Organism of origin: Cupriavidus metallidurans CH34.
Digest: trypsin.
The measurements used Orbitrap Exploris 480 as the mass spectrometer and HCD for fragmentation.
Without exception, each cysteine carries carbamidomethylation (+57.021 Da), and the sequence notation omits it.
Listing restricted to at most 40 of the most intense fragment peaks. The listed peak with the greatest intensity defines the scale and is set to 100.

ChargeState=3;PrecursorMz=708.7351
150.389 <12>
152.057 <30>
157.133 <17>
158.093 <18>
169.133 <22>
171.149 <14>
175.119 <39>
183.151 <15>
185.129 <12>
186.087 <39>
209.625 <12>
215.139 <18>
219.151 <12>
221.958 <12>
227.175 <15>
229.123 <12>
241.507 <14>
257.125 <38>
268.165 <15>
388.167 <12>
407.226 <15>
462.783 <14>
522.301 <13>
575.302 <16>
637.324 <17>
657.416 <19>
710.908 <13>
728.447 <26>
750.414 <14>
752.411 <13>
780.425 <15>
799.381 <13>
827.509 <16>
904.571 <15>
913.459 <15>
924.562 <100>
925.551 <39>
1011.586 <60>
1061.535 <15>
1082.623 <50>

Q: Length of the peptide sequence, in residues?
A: 21 residues long.

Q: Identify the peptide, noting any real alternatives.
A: NAAMIESVLIASPVAQALGIR (99%)

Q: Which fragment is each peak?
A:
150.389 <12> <?>
152.057 <30> <?>
157.133 <17> <IA-CO internal>
158.093 <18> <a(2)>
169.133 <22> <?>
171.149 <14> <?>
175.119 <39> <y(1)>
183.151 <15> <?>
185.129 <12> <IA internal>
186.087 <39> <b(2)>
209.625 <12> <?>
215.139 <18> <?>
219.151 <12> <?>
221.958 <12> <?>
227.175 <15> <LI internal>
229.123 <12> <?>
241.507 <14> <?>
257.125 <38> <b(3)>
268.165 <15> <PVA internal>
388.167 <12> <b(4)>
407.226 <15> <?>
462.783 <14> <y(9)^2>
522.301 <13> <?>
575.302 <16> <?>
637.324 <17> <?>
657.416 <19> <y(6)>
710.908 <13> <?>
728.447 <26> <y(7)>
750.414 <14> <?>
752.411 <13> <?>
780.425 <15> <?>
799.381 <13> <b(8)-NH3>
827.509 <16> <y(8)>
904.571 <15> <?>
913.459 <15> <?>
924.562 <100> <y(9)>
925.551 <39> <?>
1011.586 <60> <y(10)>
1061.535 <15> <?>
1082.623 <50> <y(11)>

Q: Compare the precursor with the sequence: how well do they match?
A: The theoretical m/z is 708.7330, which gives an error of +2.9 ppm.